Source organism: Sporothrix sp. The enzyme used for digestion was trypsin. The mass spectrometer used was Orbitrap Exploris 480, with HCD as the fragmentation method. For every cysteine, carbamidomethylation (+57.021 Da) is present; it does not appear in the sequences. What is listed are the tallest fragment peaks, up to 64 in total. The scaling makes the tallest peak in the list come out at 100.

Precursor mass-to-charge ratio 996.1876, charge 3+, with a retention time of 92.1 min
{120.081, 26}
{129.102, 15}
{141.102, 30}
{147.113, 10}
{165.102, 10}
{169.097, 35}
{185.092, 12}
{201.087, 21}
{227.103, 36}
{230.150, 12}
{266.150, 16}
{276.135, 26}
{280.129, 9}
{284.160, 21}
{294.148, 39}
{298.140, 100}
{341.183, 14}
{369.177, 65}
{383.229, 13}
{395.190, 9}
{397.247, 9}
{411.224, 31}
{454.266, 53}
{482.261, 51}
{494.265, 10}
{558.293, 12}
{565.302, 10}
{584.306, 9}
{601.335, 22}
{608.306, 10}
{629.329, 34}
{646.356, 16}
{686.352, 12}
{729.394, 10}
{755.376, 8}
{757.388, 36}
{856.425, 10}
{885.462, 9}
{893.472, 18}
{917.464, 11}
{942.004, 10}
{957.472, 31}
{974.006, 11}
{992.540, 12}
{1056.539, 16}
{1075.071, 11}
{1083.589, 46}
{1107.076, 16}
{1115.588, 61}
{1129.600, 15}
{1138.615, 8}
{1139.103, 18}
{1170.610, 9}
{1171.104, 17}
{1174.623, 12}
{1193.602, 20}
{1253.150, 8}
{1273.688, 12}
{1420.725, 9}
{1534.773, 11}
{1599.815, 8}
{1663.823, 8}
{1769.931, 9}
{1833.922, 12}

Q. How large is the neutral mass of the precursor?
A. Using (m/z − 1.00728) × 3, the mass is 2985.541 Da.

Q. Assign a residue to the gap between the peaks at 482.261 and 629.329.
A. Gap 147.068: phenylalanine (F), residue mass 147.068.

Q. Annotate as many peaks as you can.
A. 147.11: y_1 +K, 294.15: y_2 +M[Oxidation], 494.27: y_4 +SI, 608.31: y_5 +N, 755.38: y_6 +F, 856.43: y_7 +T, 957.47: y_8 +T, 1056.54: y_9 +V, 1193.60: y_10 +H, 1420.73: y_13 +GGI, 1534.77: y_14 +N, 1663.82: y_15 +E, 1833.92: y_17 +GL, 917.46: y_17²⁺, 974.01: y_18²⁺ +L, 1115.59: y_21²⁺ +PSV, 1253.15: y_23²⁺ +FQ, 169.10: b_2 +AP, 298.14: b_3 +E, 369.18: b_4 +A, 482.26: b_5 +L, 629.33: b_6 +F, 757.39: b_7 +Q, 129.10: y_1-H2O, 230.15: y_2-CH4SO, 893.47: y_8-CH4SO, 992.54: y_9-CH4SO, 1129.60: y_10-CH4SO, 1599.82: y_15-CH4SO, 885.46: y_17-CH4SO²⁺, 942.00: y_18-CH4SO²⁺, 1083.59: y_21-CH4SO²⁺, 1107.08: y_21-NH3²⁺, 1170.61: y_22-H2O²⁺, 1171.10: y_22-NH3²⁺, 280.13: b_3-H2O, 141.10: a_2, 341.18: a_4, 454.27: a_5, 601.34: a_6, 729.39: a_7, 185.09: int PS, 201.09: int EA, 227.10: int PE, 266.15: int PSV-H2O, 276.14: int FQ, 284.16: int PSV, 397.25: int PSVL, 411.22: int PEAL, 558.29: int PEALF, 686.35: int PEALFQ, 120.08: F immonium

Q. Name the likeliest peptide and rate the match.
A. APEALFQPSVLGLENGGIHVTTFNSIM[Oxidation]K
Posterior probability: 0.99

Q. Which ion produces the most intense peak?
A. The peak at m/z 298.140 is assigned to b_3, which represents the first 3 residues (APE), charge 1+.